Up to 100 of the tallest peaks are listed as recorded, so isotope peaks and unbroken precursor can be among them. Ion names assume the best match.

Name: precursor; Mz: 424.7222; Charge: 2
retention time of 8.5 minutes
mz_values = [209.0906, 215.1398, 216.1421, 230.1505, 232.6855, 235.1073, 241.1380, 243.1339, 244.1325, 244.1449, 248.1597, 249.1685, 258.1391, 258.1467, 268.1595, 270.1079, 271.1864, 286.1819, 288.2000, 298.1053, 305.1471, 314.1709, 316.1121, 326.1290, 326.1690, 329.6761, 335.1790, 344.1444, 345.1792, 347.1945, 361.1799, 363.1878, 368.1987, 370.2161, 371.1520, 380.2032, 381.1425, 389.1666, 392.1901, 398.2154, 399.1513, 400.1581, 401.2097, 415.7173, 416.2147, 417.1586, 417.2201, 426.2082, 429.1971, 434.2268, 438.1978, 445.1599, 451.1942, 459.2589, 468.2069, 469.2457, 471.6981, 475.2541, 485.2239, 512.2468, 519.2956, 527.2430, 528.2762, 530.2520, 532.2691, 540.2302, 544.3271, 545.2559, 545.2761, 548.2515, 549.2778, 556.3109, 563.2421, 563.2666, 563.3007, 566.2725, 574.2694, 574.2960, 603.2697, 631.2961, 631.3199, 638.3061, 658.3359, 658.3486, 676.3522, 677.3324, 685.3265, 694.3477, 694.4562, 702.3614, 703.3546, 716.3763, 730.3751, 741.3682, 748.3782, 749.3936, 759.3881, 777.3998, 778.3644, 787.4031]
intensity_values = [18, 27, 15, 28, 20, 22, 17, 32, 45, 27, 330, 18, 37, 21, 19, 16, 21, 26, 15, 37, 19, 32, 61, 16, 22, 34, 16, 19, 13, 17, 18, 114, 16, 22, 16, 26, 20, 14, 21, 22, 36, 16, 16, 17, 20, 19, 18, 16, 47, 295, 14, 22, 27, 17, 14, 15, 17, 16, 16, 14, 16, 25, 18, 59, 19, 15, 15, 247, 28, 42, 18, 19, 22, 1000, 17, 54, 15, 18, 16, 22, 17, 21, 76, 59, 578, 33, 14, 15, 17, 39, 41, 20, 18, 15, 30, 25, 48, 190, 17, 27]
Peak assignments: y2 +TK (248.16), y3 +D (363.19), y4 +A (434.23), y5 +E (563.27), y6 +I (676.35), y7 +T (777.40), y2-H2O (230.15), y3-H2O (345.18), y4-H2O (416.21), y5-H2O (545.26), y6-H2O (658.34), y6-H2O 2+ (329.68), y7-H2O (759.39), parent-H2O 2+ (415.72), int. TI (215.14), int. IE (243.13), int. EAD-H2O (298.11), int. IEA (314.17), int. EAD (316.11), int. EADT (417.16), int. IEAD (429.20)
Hits:
#1 ATIEADTK (confidence 0.99)
Error: +1.3 ppm
Source protein: Probable peptidyl-prolyl cis-trans isomerase (ppi, Q57D43)
Position in protein: 189-196
Neutral mass: 847.430 Da
Order not shown by the fragments: T7-K8

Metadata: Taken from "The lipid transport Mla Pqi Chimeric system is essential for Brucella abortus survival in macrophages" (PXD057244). Sample source (organism): Brucella abortus. Sample conditions: material: cell lysate; extract: Strep-tag affinity pull-down of MpcA (MagStrep XT beads). Digestion enzyme: trypsin. Spectra from timsTOF Pro.